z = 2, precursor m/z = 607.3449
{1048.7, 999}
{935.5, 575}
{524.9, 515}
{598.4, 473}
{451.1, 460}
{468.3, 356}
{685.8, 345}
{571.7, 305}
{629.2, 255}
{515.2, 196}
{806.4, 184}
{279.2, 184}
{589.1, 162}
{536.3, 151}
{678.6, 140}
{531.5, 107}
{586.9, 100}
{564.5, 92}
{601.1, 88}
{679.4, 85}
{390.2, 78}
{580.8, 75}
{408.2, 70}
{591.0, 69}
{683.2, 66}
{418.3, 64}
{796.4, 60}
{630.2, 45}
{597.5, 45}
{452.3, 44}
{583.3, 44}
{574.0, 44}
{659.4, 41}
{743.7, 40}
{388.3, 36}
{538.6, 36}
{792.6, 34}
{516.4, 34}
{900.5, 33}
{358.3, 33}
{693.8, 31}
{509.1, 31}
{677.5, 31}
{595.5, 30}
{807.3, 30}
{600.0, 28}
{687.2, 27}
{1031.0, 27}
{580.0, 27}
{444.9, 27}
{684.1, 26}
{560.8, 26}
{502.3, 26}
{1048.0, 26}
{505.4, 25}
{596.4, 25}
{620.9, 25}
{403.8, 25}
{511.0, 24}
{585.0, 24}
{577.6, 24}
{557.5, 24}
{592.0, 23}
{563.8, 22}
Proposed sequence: (+304.21)-LLFQELM(+15.99)
Confidence: 99%
Runners-up: -
Elemental formula: C50[13C]7H93N9[15N]2O15S
Calculated monoisotopic mass: 1212.6749 Da
Explained intensity: 41%
Backbone bonds with an ion: 6 of 6
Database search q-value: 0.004
Measured neutral mass: 1212.675 Da
Specificity: one end was not made by the enzyme
Order not shown by the fragments: none
Identified fragments: 279.2 (y2), 408.2 (y3), 418.3 (b1), 531.5 (b2), 536.3 (y4), 598.4 (prec-H2O^2+), 678.6 (b3), 796.4 (y6), 806.4 (b4), 807.3 (b4 iso1), 935.5 (b5), 1048.7 (b6)

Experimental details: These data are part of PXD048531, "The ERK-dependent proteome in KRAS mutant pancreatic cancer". The sample under study is from Homo sapiens. Experimental condition: material: cultured cells; health: pancreatic ductal adenocarcinoma (KRAS mutant); extract: total peptides (global proteome); multiplexed conditions: SCH772984 1 uM vs vehicle (DMSO), 1 h and 24 h; fraction: 15. Cleavage enzyme: trypsin. Fragmentation by CID; spectra measured on Orbitrap Fusion Lumos. The fragment scans are low resolution (about ±0.5 m/z).